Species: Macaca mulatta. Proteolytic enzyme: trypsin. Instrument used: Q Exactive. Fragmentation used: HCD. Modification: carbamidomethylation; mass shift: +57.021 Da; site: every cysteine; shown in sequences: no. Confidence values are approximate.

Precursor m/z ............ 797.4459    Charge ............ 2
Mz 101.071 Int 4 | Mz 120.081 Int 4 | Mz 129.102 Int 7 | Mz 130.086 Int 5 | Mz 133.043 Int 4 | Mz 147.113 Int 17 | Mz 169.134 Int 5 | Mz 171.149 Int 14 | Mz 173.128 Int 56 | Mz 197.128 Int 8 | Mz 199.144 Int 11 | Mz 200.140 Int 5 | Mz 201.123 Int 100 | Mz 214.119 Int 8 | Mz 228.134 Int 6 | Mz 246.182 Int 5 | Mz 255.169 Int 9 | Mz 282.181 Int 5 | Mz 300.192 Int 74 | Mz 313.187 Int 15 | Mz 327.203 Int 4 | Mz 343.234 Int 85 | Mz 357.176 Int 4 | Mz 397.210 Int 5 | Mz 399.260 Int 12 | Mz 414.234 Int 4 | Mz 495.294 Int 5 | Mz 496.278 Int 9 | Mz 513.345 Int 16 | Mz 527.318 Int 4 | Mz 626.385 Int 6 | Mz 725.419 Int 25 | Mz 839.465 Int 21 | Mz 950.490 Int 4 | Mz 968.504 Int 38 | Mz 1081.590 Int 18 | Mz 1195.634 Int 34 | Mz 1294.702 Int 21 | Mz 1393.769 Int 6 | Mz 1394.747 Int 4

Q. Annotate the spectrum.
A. 201.123 b2 | 343.234 y3 | 300.192 b3 | 173.128 a2 | 968.504 y9 | 1195.634 y11 | 725.419 y7 | 839.465 y8 | 1294.702 y12 | 1081.590 y10 | 147.113 y1 | 513.345 y5 | 313.187 internal VVN | 171.149 internal VV-CO | 399.260 b4 | 199.144 internal VV | 496.278 b5-NH3 | 197.128 internal PV | 214.119 internal VN | 129.102 y1-H2O | 228.134 internal NI | 1393.769 y13 | 626.385 b6 | 495.294 b5-H2O | 169.134 internal PV-CO | 246.182 y2 | 282.181 b3-H2O | 130.086 y1-NH3 | 200.140 internal NI-CO | 357.176 internal NIE | 327.203 internal VNI | 950.490 y9-H2O

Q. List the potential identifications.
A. TVVVNIENPDGIPVK [0.99]

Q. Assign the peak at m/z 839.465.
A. You are looking at y8 at m/z 839.465, which corresponds to the last 8 residues (NPDGIPVK), charge 1+.

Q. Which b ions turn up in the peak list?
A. b2, b3, b4 and b6.

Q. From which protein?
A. Complement C3 (C3, H9EXI6), residues 162 to 176; the same sequence is also encoded elsewhere (other genes: 1).